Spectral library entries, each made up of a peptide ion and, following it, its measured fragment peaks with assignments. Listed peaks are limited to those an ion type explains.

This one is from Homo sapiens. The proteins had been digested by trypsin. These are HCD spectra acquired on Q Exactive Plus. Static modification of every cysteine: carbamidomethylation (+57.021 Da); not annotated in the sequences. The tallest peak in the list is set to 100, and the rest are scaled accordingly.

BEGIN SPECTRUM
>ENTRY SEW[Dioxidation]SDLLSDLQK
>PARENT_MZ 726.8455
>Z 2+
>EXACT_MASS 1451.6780
101.071,9 (imm. Q)
102.055,14 (imm. E)
129.102,38 (y1-18)
130.086,28 (y1-17)
147.113,40 (y1)
189.087,100 (a2)
199.071,9 (b2-18)
201.124,21 (int. LS)
217.082,74 (b2)
229.117,19 (int. DL)
242.150,16 (int. LQ)
257.161,17 (y2-18)
258.145,30 (y2-17)
275.172,23 (y2)
306.108,8 (int. W[Dioxidation]S)
316.150,32 (int. SDL)
388.257,28 (y3)
421.135,11 (int. W[Dioxidation]SD)
429.234,12 (int. SDLL)
435.155,14 (b3)
444.207,8 (int. SDLQ)
503.282,29 (y4)
590.315,73 (y5)
703.398,58 (y6)
816.490,27 (y7)
931.513,32 (y8)
1018.539,50 (y9)
1236.596,9 (y10)
END SPECTRUM
Estimated probability: 90%

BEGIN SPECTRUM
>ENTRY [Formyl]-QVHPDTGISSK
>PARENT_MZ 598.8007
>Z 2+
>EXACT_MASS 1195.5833
101.071,5 (imm. Q)
110.072,100 (imm. H)
129.102,36 (y1-18)
130.086,12 (y1-17)
147.113,16 (y1)
157.061,3 (b1)
159.077,3 (int. TG)
213.087,2 (int. PD)
216.135,5 (y2-18)
228.135,3 (a2)
234.146,10 (y2)
235.120,3 (int. HP)
256.130,3 (b2)
314.136,3 (int. PDT)
321.177,17 (y3)
365.193,15 (a3)
371.156,5 (int. PDTG)
393.188,26 (b3)
462.233,3 (y9-18^2)
471.239,9 (y9^2)
484.241,5 (int. PDTGI)
491.284,3 (y5)
592.332,13 (y6)
605.269,2 (b5)
707.361,5 (y7)
745.326,2 (b7-18)
763.332,9 (b7)
786.397,4 (y8-18)
804.410,51 (y8)
876.425,6 (b8)
941.461,4 (y9)
945.439,3 (b9-18)
END SPECTRUM
Estimated probability: 90%